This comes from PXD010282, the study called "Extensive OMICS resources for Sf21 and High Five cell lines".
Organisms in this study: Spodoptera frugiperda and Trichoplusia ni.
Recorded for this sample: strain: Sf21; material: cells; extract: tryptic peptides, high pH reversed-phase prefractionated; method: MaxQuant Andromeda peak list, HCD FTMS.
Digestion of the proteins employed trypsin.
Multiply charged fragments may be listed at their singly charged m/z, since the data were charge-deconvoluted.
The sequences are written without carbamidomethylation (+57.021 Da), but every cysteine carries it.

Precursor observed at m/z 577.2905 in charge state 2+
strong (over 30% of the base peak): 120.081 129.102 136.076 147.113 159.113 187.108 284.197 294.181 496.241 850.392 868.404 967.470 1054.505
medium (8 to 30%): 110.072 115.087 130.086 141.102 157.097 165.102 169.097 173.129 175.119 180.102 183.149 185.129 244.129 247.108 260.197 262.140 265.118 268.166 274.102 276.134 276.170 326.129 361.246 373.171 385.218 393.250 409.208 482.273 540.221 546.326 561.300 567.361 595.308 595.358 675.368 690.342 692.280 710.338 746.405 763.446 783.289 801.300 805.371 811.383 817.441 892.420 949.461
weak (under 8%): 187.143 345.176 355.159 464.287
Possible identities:
1) VSVGTDVSFDK: 0.99
Mods: none
Chemical formula: C50H80N12O19
Error: +0.2 ppm
Bonds covered: 10 of 10
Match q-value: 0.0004
Neutral mass: 1152.566 Da
Order not fixed by the main ion series: none
Ions assigned: 868.404 (y8), 159.113 (a2), 187.108 (b2), 147.113 (y1), 496.241 (y4), 129.102 (y1-H2O), 967.470 (y9), 850.392 (y8-H2O), 120.081 (imm. F), 1054.505 (y10), 409.208 (y3), 262.140 (y2), 169.097 (b2-H2O), 130.086 (y1-NH3), 710.338 (y6), 268.166 (b3-H2O), 811.383 (y7), 949.461 (y9-H2O), 595.308 (y5), 373.171 (int(VGTD)), 274.102 (int(GTD)), 157.097 (int(VG)), 244.129 (y2-H2O), 345.176 (int(SVGT))